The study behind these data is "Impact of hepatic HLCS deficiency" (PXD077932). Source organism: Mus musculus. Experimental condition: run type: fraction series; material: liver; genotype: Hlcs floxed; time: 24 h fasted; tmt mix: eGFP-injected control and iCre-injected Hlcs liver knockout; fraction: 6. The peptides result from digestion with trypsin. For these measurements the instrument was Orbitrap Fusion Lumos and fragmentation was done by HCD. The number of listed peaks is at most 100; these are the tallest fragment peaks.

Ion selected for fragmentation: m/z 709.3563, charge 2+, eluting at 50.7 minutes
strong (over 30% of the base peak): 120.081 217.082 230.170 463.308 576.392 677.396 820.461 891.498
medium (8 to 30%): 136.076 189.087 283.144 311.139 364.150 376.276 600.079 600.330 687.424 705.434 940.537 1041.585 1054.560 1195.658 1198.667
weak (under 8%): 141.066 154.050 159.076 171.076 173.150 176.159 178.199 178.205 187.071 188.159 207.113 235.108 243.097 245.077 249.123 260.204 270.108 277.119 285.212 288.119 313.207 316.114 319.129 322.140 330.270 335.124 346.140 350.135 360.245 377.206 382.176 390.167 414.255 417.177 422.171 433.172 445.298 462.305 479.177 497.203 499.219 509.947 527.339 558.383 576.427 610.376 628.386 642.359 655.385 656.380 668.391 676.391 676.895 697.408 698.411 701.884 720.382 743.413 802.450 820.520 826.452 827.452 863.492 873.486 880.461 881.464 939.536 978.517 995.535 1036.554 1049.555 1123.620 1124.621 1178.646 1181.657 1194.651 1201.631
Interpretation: SEFYADEISK(tmt), high
Chemical formula: C61[13C]4H97N12[15N]O22
Intensity explained: 65%
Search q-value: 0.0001
Precursor neutral mass: 1416.698 Da
Stretches of unproven order: S1-E2
Peak identities:
m/z 376.276: y1
m/z 463.308: y2
m/z 576.392: y3
m/z 705.434: y4
m/z 820.461: y5
m/z 891.498: y6
m/z 1054.560: y7
m/z 1201.631: y8
m/z 217.082: b2
m/z 364.150: b3
m/z 445.298: y2-H2O
m/z 558.383: y3-H2O
m/z 687.424: y4-H2O
m/z 802.450: y5-H2O
m/z 873.486: y6-H2O
m/z 1036.554: y7-H2O
m/z 346.140: b3-H2O
m/z 189.087: a2
m/z 159.076: int. AD-CO
m/z 187.071: int. AD
m/z 207.113: int. YA-CO
m/z 235.108: int. YA
m/z 245.077: int. DE
m/z 249.123: int. EF-CO
m/z 277.119: int. EF
m/z 283.144: int. FY-CO
m/z 311.139: int. FY
m/z 316.114: int. ADE
m/z 350.135: int. YAD
m/z 382.176: int. FYA
m/z 479.177: int. YADE
m/z 497.203: int. FYAD
m/z 120.081: imm F
m/z 136.076: imm Y
m/z 230.170: intact tag